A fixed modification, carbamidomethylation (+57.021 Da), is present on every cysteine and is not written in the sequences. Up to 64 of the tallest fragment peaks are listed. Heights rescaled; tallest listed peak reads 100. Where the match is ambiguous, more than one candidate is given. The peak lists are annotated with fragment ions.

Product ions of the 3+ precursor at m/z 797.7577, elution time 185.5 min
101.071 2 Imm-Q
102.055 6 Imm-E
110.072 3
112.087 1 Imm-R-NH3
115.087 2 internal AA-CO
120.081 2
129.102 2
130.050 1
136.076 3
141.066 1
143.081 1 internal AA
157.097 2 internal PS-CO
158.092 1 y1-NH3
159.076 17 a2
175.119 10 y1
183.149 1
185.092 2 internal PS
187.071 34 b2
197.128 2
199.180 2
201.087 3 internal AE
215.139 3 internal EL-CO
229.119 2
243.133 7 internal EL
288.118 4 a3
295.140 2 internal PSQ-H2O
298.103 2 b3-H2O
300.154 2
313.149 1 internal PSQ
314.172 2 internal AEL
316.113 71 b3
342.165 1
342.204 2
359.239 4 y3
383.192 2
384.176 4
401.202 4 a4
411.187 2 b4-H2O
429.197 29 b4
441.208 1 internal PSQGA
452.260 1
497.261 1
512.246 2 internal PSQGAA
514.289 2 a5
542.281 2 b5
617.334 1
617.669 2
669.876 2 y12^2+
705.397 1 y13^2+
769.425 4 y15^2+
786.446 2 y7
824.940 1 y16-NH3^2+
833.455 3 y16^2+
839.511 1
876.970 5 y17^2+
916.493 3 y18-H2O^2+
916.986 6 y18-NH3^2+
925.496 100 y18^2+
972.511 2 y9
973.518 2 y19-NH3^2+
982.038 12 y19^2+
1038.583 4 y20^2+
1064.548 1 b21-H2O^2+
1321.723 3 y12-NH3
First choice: DAELIPSQGAAPIRGEALNELAR
Certainty: very high, 99%
Modified residues: none | Molecular formula: C102H171N31O35 | Calculated monoisotopic mass: 2390.2554 Da | Intensity explained: 91% | Backbone bonds with an ion: 13 of 22 | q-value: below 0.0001 | Protein: DNA gyrase subunit B (gyrB, A0ABR4RHH0) | Location: 576-598 | Species: Bordetella bronchiseptica | Neutral mass: 2390.251 Da | Order not fixed by the main ion series: D1-A2, G9-A10, P12-R14, G15-E16, A17-E20, L21-A22

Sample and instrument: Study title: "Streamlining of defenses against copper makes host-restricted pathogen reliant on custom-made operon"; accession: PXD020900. The analysed material came from Bordetella bronchiseptica. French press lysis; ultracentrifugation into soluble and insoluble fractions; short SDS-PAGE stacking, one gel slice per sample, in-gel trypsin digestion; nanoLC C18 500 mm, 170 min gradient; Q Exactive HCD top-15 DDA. Sample conditions: material: cells; medium: Stainer-Scholte medium. The proteins were cleaved with trypsin. Tandem mass spectra were obtained on Q Exactive.